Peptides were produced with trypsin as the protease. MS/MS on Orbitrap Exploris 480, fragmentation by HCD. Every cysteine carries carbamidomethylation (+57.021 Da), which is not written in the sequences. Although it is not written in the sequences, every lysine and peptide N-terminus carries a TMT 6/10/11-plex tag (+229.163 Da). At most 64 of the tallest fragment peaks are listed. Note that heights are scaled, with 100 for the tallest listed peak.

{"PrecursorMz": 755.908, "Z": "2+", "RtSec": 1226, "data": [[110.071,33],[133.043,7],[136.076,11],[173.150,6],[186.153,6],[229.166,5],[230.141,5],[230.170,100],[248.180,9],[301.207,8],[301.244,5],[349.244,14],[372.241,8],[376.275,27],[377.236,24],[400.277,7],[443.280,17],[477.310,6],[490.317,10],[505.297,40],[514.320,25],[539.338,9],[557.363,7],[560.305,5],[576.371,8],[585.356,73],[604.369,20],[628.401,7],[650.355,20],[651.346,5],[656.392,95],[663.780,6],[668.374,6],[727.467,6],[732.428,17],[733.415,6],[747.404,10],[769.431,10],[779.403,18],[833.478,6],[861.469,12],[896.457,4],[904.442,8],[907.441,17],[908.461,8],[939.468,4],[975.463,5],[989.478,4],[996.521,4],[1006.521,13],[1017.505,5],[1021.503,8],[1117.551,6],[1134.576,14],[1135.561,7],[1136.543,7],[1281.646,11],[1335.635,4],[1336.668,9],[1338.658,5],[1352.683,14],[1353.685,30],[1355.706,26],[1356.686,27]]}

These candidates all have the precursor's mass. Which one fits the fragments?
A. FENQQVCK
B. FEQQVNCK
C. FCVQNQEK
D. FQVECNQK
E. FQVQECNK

E - FQVQECNK. Matched b and y ion counts: 4 for A, 6 for B, 4 for C, 9 for D and 14 for E.

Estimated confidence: 99%
Fragment matches:
  133.043 imm. C(cam)
  230.170 cleaved tag
  349.244 a1
  376.275 y1
  377.236 b1
  477.310 a2
  490.317 y2
  505.297 b2
  576.371 a3
  604.369 b3
  650.355 y3
  732.428 b4
  747.404 prec-NH3++
  779.403 y4
  833.478 a5
  861.469 b5
  907.441 y5
  989.478 y6-NH3
  1006.521 y6
  1021.503 b6
  1117.551 b7-H2O
  1134.576 y7
  1135.561 b7